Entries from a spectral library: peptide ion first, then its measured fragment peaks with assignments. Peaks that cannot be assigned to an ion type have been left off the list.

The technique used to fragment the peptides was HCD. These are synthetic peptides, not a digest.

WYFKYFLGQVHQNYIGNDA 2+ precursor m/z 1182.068
276.171 (58) [internal FK]
322.155 (50) [a2]
350.150 (71) [b2]
376.146 (11) [y4]
400.183 (9) [internal IGND]
439.234 (10) [internal YFK]
489.231 (31) [y5]
497.218 (36) [b3]
625.312 (19) [b4]
652.297 (17) [y6]
766.337 (11) [y7]
770.371 (15) [b5-H2O]
788.376 (48) [b5]
856.432 (15) [b13++]
894.393 (16) [y8]
933.961 (13) [y16++]
935.444 (38) [b6]
937.957 (39) [b14++]
938.456 (67) [b14++ M+1]
985.989 (11) [b15-NH3++]
994.497 (59) [b15++]
994.998 (100) [b15++ M+1]
998.978 (9) [y17-NH3++]
1007.495 (25) [y17++]
1007.997 (39) [y17++ M+1]
1023.003 (14) [b16++]
1031.456 (58) [y9]
1048.528 (47) [b7]
1080.029 (16) [b17++]
1080.529 (33) [b17++ M+1]
1105.543 (9) [b8]
1106.553 (9) [b8 M+1]
1130.527 (26) [y10]
1137.553 (33) [b18++]
1233.612 (14) [b9]
1315.605 (56) [y12]
1332.675 (24) [b10]
1428.685 (25) [y13]
1469.740 (20) [b11]
1575.756 (25) [y14]
1738.823 (18) [y15]
Assignment confidence: 0.99

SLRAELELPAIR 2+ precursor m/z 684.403
112.086 (14) [imm R-NH3]
158.091 (15) [y1-NH3]
169.097 (20) [internal PA]
173.128 (51) [a2]
175.119 (100) [y1]
183.150 (15) [internal LP-CO]
185.128 (9) [internal AI]
201.123 (24) [b2]
211.143 (19) [internal LP]
271.176 (12) [y2-NH3]
282.180 (16) [internal LPA]
340.197 (17) [b3-NH3]
357.221 (32) [b3]
411.233 (14) [b4-NH3]
439.266 (22) [y4-NH3]
456.293 (34) [y4]
557.305 (14) [b5]
569.377 (43) [y5]
575.836 (15) [y10-NH3++]
675.395 (10) [prec-H2O++]
675.897 (16) [prec-NH3++]
698.423 (22) [y6]
771.441 (14) [a7]
799.436 (71) [b7]
811.500 (41) [y7]
940.542 (28) [y8]
1011.583 (51) [y9]
1052.603 (20) [a10]
1080.605 (33) [b10]
1150.659 (13) [y10-NH3]
1165.690 (31) [a11]
1193.689 (11) [b11]
Assignment confidence: 0.99

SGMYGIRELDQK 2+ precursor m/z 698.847
129.102 (21) [y1-H2O]
130.086 (10) [y1-NH3]
136.076 (11) [imm Y]
145.061 (3) [b2]
147.113 (17) [y1]
244.093 (2) [internal DQ]
257.160 (28) [y2-H2O]
258.144 (49) [y2-NH3]
275.171 (29) [y2]
276.101 (16) [b3]
390.198 (7) [y3]
479.766 (2) [y8++]
496.184 (3) [b5]
503.280 (3) [y4]
514.261 (2) [internal RELD]
552.787 (2) [y9-NH3++]
561.299 (8) [y9++]
626.820 (6) [y10++]
632.325 (2) [y5]
655.331 (5) [y11++]
689.843 (6) [prec-H2O++]
690.338 (14) [prec-NH3++]
765.369 (4) [b7]
771.398 (3) [y6-NH3]
788.426 (7) [y6]
866.416 (4) [a8]
894.412 (8) [b8]
901.510 (3) [y7]
940.517 (3) [y8-H2O]
941.507 (8) [y8-NH3]
958.530 (22) [y8]
979.495 (8) [a9]
1007.496 (10) [b9]
1103.583 (3) [y9-H2O]
1104.565 (6) [y9-NH3]
1121.596 (14) [y9]
1122.524 (100) [b10]
1222.587 (2) [a11]
1250.582 (14) [b11]
Assignment confidence: 0.99

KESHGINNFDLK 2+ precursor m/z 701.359
129.102 (41) [y1-H2O]
130.085 (11) [y1-NH3]
147.113 (35) [y1]
240.135 (16) [b2-H2O]
242.187 (7) [y2-H2O]
258.145 (12) [b2]
260.197 (99) [y2]
345.178 (9) [b3]
375.225 (12) [y3]
482.236 (31) [b4]
514.250 (5) [b9++]
522.289 (5) [y4]
529.277 (10) [y9++]
539.253 (6) [b5]
563.257 (5) [b10-NH3++]
564.286 (7) [y10-NH3++]
571.767 (47) [b10++]
572.789 (46) [y10++]
619.315 (5) [y5-NH3]
619.798 (8) [b11-NH3++]
628.308 (35) [b11++]
636.332 (9) [y5]
637.310 (29) [y11++]
652.346 (17) [b6]
692.357 (59) [prec-H2O++]
692.857 (100) [prec-NH3++]
750.379 (16) [y6]
863.459 (6) [y7]
880.431 (7) [b8]
920.484 (48) [y8]
1027.508 (12) [b9]
1057.544 (19) [y9]
1125.514 (11) [b10-NH3]
1142.520 (100) [b10]
1144.572 (27) [y10]
1255.610 (30) [b11]
1273.602 (14) [y11]
Assignment confidence: 0.99

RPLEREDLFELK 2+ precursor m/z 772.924
112.086 (2) [imm R-NH3]
120.081 (4) [imm F]
129.102 (7) [y1-H2O]
130.085 (3) [y1-NH3]
147.113 (5) [y1]
254.160 (3) [b2]
260.197 (8) [y2]
371.226 (3) [y3-H2O]
389.239 (2) [y3]
390.200 (3) [internal LFE]
440.218 (5) [b7-NH3++]
448.733 (20) [b7++]
496.286 (6) [b4]
505.272 (3) [b8++]
536.308 (3) [y4]
570.297 (2) [b9-NH3++]
578.807 (6) [b9++]
634.323 (2) [b10-H2O++]
634.819 (7) [b10-NH3++]
643.330 (38) [b10++]
649.391 (14) [y5]
685.876 (7) [y11-H2O++]
691.362 (2) [b11-NH3++]
694.875 (3) [y11++]
699.871 (22) [b11++]
700.370 (22) [b11++ M+1]
740.358 (4) [internal PLERED]
763.920 (55) [prec-H2O++]
764.416 (100) [y6]
879.434 (7) [b7-NH3]
896.460 (10) [b7]
992.522 (4) [b8-NH3]
1049.573 (5) [y8]
1139.588 (2) [b9-NH3]
1268.626 (6) [b10-NH3]
1291.695 (3) [y10]
1388.738 (13) [y11]
Assignment confidence: 0.99